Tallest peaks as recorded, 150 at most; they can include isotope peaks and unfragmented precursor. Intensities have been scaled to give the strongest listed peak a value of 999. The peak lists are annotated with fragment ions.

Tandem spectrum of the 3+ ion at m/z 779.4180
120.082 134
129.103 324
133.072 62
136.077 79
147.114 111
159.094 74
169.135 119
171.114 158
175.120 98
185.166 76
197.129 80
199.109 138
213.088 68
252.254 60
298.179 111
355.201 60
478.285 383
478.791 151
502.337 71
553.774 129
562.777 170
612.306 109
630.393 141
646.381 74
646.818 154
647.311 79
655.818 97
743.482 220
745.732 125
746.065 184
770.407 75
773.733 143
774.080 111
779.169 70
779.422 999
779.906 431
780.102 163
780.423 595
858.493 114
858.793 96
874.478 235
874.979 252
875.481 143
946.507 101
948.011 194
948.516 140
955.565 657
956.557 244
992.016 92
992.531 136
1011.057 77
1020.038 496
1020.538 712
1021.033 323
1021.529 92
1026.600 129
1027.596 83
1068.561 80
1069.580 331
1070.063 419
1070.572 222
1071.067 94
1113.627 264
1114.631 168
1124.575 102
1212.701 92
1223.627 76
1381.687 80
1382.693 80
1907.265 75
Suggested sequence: no peptide assigned

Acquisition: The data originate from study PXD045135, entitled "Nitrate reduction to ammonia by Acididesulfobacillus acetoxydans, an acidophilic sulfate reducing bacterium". Organism: Acididesulfobacillus acetoxydans. Sample conditions: strain: DSM 29876; material: cells; medium: anoxic basal medium with glycerol and yeast extract; time: mid-exponential phase; treatment: nitrate as electron acceptor (20 mM nitrate). The digest was prepared with trypsin. Fragmentation: HCD; instrument: Orbitrap Exploris 480.